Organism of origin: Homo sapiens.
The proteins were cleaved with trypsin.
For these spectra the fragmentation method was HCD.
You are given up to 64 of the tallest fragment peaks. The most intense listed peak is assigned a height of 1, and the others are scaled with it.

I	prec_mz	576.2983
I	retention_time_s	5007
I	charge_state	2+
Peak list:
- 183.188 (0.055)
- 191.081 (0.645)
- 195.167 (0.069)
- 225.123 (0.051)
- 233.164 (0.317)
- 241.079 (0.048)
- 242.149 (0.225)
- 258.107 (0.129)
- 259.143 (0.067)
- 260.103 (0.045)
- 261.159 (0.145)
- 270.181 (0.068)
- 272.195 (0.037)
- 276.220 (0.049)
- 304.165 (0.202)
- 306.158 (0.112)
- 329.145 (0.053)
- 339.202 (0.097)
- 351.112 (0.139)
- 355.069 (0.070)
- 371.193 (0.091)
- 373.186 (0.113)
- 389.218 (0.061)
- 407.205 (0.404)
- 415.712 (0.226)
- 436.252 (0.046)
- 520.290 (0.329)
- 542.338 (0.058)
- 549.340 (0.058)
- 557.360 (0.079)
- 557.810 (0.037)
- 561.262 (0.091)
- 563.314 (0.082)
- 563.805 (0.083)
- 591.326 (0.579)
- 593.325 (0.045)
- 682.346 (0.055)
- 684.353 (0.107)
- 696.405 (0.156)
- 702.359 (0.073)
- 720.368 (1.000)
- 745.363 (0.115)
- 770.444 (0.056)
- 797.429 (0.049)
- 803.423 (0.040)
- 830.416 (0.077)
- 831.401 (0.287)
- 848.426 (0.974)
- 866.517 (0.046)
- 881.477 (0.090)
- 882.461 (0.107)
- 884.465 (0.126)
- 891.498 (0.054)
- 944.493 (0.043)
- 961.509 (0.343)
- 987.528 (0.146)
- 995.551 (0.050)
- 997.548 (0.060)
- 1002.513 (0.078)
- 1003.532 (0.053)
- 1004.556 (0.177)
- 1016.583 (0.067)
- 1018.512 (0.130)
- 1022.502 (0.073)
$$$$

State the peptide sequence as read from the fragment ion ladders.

A precursor at m/z 576.2983 with charge 2+ means a neutral mass of 1150.582 Da.

y series, read from the C-terminus, starting from water plus a proton (19.018):
y2 306.158: +287.140 = perhaps M + R, or T + W (order unknown)
y3 407.205: +101.047 = T
y4 520.290: +113.085 = L/I
y5 591.326: +71.036 = A
y6 720.368: +129.042 = E
y7 848.426: +128.058 = Q
y8 961.509: +113.083 = L/I
From the last y ion up to MH+: 190.08 = F with the terminal +43.01

With a proton (1.007) as the starting point, the b ladder from the N-terminus reads:
b1 191.081: +190.074 = F with the terminal +43.01
b2 304.165: +113.084 = L/I
b4 561.262: +257.097 = perhaps A + W, or C(+57.02) + P, or E + Q (order unknown)

Reading, N- to C-terminus: [Carbamyl]-FLQEALT<287.140> (unresolved stretches are given as masses). Each L may be isoleucine.

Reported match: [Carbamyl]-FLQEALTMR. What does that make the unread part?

Gap 287.140 -> MR (287.142)
Peptide mass: 1150.580 Da (calculated).

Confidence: confident, 99%
Ions assigned: y6 (720.368), y7 (848.426), b1 (191.081), y5 (591.326), y3 (407.205), y8 (961.509), y4 (520.290), y7-NH3 (831.401), y7-H2O++ (415.712), int. LQ (242.149), b2 (304.165), int. QE (258.107), y2 (306.158), int. LQE (371.193), b4 (561.262), y7-H2O (830.416), y6-H2O (702.359), int. QEA (329.145)